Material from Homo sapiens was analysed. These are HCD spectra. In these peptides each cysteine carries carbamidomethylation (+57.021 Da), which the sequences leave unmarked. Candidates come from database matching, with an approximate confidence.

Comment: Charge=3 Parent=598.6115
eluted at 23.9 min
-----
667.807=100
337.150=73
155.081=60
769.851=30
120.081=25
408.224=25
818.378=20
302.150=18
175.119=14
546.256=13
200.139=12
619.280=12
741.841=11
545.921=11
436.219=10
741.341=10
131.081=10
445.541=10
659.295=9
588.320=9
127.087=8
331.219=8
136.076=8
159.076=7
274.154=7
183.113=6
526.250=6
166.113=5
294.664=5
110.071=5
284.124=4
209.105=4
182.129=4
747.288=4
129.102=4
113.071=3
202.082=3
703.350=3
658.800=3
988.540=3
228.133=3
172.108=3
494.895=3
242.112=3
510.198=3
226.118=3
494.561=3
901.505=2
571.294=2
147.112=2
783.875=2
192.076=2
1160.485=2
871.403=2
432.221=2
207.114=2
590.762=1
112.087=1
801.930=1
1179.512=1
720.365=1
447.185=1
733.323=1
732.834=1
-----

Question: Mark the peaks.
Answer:
m/z 175.119: y1
m/z 331.219: y2
m/z 166.113: y2^2+
m/z 588.320: y4
m/z 294.664: y4^2+
m/z 703.350: y5
m/z 526.250: y8^2+
m/z 619.280: y10^2+
m/z 667.807: y11^2+
m/z 741.341: y12^2+
m/z 769.851: y13^2+
m/z 818.378: y14^2+
m/z 545.921: y14^3+
m/z 159.076: b2
m/z 571.294: y4-NH3
m/z 871.403: y7-NH3
m/z 658.800: y11-H2O^2+
m/z 659.295: y11-NH3^2+
m/z 732.834: y12-NH3^2+
m/z 131.081: a2
m/z 228.133: a3
m/z 127.087: int PG-CO
m/z 155.081: int PG
m/z 242.112: int SPG
m/z 284.124: int PGE
m/z 302.150: int PGF
m/z 447.185: int PGEY
m/z 112.087: Imm-R-NH3
m/z 120.081: Imm-F
m/z 136.076: Imm-Y
m/z 546.256: y14^3+ 13C
m/z 741.841: y12^2+ 13C

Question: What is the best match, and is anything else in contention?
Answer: ASPGFPGEYANDQERR (confident)